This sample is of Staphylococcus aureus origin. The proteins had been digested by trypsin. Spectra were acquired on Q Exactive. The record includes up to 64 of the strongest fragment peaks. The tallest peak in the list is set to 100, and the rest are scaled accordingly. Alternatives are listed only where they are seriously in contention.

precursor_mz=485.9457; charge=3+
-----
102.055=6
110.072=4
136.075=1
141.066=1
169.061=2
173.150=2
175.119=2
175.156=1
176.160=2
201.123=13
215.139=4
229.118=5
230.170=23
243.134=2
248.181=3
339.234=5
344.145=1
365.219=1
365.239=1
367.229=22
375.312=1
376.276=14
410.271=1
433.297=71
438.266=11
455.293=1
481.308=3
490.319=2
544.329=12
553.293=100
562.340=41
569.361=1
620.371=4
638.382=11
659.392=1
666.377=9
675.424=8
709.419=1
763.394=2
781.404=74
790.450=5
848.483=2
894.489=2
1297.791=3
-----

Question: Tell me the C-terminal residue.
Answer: That is lysine (K).

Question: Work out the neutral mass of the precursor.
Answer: A neutral mass of 1454.815 Da follows from (m/z − 1.00728) × 3.

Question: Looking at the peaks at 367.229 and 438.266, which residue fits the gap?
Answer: That is a gap of 71.037, so it matches alanine (A) (residue mass 71.037).

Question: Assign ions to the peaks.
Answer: b3 = 553.293, b5 = 781.404, y2 = 433.297, y3 = 562.340, cleaved tag = 230.170, b1 = 367.229, y1 = 376.276, DI-CO internal = 201.123, y3-H2O = 544.329, b2 = 438.266, a4 = 638.382, b4 = 666.377, y4 = 675.424, imm(E) = 102.055, a1 = 339.234, DI internal = 229.118, y5 = 790.450, imm(H) = 110.072, LE-CO internal = 215.139, b5-H2O = 763.394, LE internal = 243.134, b6 = 894.489, DID internal = 344.145, a2 = 410.271

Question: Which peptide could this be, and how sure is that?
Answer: [TMT6plex]-HADIDLEGK[TMT6plex]
Reliability: 99%
Runners-up: -

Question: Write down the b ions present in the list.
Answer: b1, b2, b3, b4, b5 and b6.

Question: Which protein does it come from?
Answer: Bifunctional protein FolD (folD, A0A2X2JT03), residues 151 to 159; it is shared, with other genes numbering 1.

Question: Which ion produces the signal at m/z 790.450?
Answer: m/z 790.450 is y5: the last 5 residues (DLEGK), charge 1+.